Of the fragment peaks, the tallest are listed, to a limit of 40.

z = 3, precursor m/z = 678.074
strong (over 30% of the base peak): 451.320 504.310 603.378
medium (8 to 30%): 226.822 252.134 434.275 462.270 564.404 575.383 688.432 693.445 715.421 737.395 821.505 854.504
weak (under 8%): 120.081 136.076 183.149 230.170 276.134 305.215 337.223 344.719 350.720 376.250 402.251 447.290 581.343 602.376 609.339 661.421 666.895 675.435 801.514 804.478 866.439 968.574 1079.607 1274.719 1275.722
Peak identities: y1 +K(+304.21) (451.320), y2 +L (564.404), y3 +E (693.445), y4 +Q (821.505), y5 +F (968.574), y9²⁺ (666.895), y10²⁺ +P (715.421), b1 +(+304.21)-A (376.250), b2 +A (447.290), b3 +G (504.310), b4 +V (603.378), b7 +PPG (854.504), y3-H2O (675.435), y4-NH3 (804.478), y4-H2O²⁺ (402.251), y7-NH3²⁺ (581.343), a4 (575.383), int. PPG (252.134), int. FQ (276.134), int. PPGPL (462.270), int. PPGPLF (609.339), imm. F (120.081), whole tag (305.215)
Shortlist:
- (+304.21)-AAGVPPGPLFQELK(+304.21) (confidence 0.99)
Modified residues: a TMTpro tag on the N-terminus and a TMTpro tag on K14
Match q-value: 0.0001
Precursor neutral mass: 2031.200 Da
Order taken from the database: P6-G7, P8-L9

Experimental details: The proteins were cleaved with trypsin. Instrument = Orbitrap Fusion Lumos.